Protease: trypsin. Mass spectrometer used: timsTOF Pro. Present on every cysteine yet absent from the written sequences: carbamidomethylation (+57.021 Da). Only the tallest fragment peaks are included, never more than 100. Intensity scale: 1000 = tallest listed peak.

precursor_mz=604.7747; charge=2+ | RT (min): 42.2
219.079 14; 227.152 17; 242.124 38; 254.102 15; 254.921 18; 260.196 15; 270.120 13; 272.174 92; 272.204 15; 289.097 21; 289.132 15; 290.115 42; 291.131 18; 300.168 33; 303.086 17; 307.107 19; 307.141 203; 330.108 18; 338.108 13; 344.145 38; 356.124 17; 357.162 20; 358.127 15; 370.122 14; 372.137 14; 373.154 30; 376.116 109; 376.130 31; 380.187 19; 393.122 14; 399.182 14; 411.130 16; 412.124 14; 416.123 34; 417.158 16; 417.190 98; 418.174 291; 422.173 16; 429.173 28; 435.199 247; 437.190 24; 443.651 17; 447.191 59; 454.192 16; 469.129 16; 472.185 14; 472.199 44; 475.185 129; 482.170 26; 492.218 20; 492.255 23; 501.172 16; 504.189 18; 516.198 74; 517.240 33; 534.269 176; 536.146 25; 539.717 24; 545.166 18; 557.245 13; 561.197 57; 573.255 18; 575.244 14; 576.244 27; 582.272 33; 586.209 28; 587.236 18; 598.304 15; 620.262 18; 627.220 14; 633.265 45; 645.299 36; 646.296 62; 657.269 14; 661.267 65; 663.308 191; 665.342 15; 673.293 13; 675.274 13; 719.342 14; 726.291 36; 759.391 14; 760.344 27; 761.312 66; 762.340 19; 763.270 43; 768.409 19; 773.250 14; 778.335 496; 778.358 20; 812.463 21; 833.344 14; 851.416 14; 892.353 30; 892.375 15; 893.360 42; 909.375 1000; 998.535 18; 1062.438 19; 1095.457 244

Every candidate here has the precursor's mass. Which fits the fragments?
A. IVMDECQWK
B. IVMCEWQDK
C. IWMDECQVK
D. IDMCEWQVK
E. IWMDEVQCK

Candidate E. Matched b and y ion counts: 2 for A, 3 for B, 8 for C, 2 for D and 10 for E.

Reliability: high
Peak identities:
y2 307.14
y3 435.20
y4 534.27
y5 663.31
y6 778.34
y7 909.38
y8 1095.46
b2 300.17
b5 675.27
b8 1062.44
y2-H2O 289.13
y2-NH3 290.12
y3-H2O 417.19
y3-NH3 418.17
y4-NH3 517.24
y5-H2O 645.30
y6-NH3 761.31
y7-NH3 892.35
y8-NH3++ 539.72
b5-H2O 657.27
a2 272.17
internal QC 289.10
internal DEV 344.15
internal MDE 376.12
internal DEVQ 472.20
internal MDEV 475.19